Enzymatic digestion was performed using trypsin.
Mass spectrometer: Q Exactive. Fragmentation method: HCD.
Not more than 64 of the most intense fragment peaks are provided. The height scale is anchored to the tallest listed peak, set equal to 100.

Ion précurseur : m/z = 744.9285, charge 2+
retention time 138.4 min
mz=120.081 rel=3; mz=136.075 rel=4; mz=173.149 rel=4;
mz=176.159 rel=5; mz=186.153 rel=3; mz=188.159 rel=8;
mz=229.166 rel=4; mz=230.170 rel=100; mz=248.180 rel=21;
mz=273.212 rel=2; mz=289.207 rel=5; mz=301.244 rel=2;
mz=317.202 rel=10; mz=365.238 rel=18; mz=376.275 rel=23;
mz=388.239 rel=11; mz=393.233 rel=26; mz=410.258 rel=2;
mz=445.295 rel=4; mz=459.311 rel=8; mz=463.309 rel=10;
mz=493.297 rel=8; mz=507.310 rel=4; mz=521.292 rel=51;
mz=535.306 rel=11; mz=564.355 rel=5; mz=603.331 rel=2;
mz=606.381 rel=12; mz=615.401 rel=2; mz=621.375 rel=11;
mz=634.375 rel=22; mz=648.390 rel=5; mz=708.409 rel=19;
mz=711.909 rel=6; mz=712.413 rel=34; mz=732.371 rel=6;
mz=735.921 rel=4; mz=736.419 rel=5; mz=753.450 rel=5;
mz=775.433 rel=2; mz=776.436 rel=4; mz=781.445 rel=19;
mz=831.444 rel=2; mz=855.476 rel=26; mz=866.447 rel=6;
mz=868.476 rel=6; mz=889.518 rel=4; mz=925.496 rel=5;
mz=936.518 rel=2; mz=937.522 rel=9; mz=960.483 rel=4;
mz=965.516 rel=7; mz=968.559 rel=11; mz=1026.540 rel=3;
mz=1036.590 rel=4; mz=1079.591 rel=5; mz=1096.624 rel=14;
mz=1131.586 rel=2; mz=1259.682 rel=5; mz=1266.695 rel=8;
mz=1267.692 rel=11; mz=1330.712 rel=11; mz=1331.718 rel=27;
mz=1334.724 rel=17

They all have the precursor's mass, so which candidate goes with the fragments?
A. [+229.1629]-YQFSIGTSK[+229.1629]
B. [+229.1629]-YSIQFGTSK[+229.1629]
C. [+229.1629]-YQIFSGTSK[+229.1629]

[+229.1629]-YQIFSGTSK[+229.1629], candidate C.

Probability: 99%
Fragment assignments: 376.275: y1 +K[+229.1629]; 463.309: y2 +S; 564.355: y3 +T; 621.375: y4 +G; 708.409: y5 +S; 855.476: y6 +F; 968.559: y7 +I; 1096.624: y8 +Q; 393.233: b1 +[+229.1629]-Y; 521.292: b2 +Q; 634.375: b3 +I; 781.445: b4 +F; 868.476: b5 +S; 925.496: b6 +G; 1026.540: b7 +T; 445.295: y2-H2O; 1079.591: y8-NH3; 365.238: a1; 493.297: a2; 606.381: a3; 753.450: a4; 735.921: parent-H2O++; 736.419: parent-NH3++; 120.081: Imm-F; 136.075: Imm-Y; 230.170: whole tag